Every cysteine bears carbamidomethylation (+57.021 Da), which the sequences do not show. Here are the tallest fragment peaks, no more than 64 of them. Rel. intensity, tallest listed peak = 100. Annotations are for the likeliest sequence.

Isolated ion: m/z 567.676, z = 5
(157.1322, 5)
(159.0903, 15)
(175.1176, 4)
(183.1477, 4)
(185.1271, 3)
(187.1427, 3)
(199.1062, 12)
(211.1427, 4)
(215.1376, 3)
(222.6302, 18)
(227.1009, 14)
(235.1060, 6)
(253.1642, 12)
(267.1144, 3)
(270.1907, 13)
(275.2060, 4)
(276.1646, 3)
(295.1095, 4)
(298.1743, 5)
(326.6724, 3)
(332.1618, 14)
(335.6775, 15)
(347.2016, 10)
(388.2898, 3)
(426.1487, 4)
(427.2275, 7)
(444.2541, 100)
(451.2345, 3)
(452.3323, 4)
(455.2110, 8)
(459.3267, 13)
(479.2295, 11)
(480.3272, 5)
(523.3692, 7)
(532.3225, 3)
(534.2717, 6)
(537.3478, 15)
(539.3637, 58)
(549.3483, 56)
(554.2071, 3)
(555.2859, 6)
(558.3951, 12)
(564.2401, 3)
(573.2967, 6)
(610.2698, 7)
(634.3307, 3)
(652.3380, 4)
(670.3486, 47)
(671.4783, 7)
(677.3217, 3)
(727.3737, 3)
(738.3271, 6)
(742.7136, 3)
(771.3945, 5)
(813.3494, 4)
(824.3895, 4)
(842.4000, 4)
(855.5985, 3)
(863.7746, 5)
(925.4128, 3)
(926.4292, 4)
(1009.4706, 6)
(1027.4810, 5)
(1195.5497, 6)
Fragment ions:
ion	m/z
y4	444.2541
y6	670.3486
y4++	222.6302
y6++	335.6775
immonium W	159.0903
int. PE	227.1009
b3	332.1618
int. TP	199.1062
b4	479.2295
y3	347.2016
b5	610.2698
y4-NH3	427.2275
b6	738.3271
y5-H2O	555.2859
y5	573.2967
a2	157.1322
y7	771.3945
y1	175.1176
y6-H2O	652.3380
int. M[+15.9949]F	295.1095
int. M[+15.9949]FM	426.1487
int. M[+15.9949]FMQ	554.2071
int. IT-CO	187.1427
y2	276.1646
b2	185.1271
b15++	925.4128
y6-H2O++	326.6724
int. M[+15.9949]F-CO	267.1144
a4	451.2345
int. IT	215.1376
Hits: {"ALM[+15.9949]FMQWGQFLDHDITLTPEPATR": "98%"}
Molecular formula: C128H192N32O37S2
Calculated monoisotopic mass: 2833.3568 Da
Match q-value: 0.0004
Observed mass: 2833.344 Da
Residues the ladder does not order: A1-L2, W7-I15, T16-L17

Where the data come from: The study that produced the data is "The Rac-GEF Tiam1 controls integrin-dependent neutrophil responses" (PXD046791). Sample: Mus musculus. The study asks how the Rac-GEF Tiam1 controls neutrophil adhesion, migration and effector responses. Proteins binding nucleotide-free GST-Rac1-G15A were pulled down from fMLP-stimulated wild type and Tiam1 knockout mouse neutrophils and identified by mass spectrometry. Sample conditions: material: neutrophils; treatment: fMLP; bait GST-Rac1-G15A; extract: GST-Rac1-G15A pull-down, high-pH reversed-phase fractions. Proteolysis: trypsin. Which instrument and fragmentation? Orbitrap Fusion Lumos and HCD.